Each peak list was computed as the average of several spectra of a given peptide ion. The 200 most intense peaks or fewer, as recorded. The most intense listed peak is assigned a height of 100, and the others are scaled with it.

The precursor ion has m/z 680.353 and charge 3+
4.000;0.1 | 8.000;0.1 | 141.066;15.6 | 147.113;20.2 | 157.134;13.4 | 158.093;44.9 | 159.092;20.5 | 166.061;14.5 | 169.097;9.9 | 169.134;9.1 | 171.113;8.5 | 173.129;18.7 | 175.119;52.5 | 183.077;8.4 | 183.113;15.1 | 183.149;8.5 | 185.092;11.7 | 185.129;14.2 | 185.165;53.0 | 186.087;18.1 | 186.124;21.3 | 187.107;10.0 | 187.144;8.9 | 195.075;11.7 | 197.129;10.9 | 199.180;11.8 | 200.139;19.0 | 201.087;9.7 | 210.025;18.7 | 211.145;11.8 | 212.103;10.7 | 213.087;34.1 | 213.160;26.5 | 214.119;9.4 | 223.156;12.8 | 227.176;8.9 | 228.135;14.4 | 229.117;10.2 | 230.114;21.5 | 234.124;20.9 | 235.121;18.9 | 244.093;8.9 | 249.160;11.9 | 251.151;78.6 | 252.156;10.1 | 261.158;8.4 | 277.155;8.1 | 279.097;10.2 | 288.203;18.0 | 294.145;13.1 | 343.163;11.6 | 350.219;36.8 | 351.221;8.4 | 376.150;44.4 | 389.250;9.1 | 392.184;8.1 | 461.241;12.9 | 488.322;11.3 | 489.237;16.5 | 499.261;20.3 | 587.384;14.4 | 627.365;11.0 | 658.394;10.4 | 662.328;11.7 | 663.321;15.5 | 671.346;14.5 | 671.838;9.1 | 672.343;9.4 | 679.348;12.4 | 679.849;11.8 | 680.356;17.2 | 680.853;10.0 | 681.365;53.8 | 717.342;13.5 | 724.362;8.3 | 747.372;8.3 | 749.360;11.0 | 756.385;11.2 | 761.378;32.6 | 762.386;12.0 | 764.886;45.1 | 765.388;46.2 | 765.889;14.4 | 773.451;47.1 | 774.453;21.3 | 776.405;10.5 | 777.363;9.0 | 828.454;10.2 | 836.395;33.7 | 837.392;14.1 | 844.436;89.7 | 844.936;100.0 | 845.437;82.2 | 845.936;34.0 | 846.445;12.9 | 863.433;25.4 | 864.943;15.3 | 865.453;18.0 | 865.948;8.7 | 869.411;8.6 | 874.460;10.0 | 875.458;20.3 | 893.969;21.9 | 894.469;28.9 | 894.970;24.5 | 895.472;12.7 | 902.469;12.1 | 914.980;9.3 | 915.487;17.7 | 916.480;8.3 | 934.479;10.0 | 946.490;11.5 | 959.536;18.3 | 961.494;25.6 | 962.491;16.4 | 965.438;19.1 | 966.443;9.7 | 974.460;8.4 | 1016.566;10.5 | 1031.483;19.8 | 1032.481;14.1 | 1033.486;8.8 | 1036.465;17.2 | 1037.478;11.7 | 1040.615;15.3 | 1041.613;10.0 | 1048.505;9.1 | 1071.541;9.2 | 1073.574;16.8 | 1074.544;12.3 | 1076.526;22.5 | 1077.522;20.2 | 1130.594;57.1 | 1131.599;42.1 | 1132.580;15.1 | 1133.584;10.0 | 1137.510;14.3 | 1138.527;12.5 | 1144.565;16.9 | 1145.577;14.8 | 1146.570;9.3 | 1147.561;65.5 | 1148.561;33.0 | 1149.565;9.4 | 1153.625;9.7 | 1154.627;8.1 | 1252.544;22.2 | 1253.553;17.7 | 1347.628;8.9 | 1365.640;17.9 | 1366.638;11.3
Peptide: NPVSIPHTVWYADDIRR
Conf.: 0.90
Modified residues: none
Bonds covered: 4 of 16
Ions assigned: y1-17 = 158.093; W immonium = 159.092; y1 = 175.119; b2-17 = 195.075; b2 = 212.103; b3-17 = 294.145; p^3 = 680.356; y12-17^2 = 756.385; y12^2 = 764.886; y12^2 M+1 = 765.388; y12^2 M+2 = 765.889; b8-18 = 828.454; y14^2 = 864.943; y14^2 M+1 = 865.453; y14^2 M+2 = 865.948; y8-18 = 1076.526; y8-18 M+1 = 1077.522

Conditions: The sample originates from Escherichia coli. Which fragmentation method? HCD.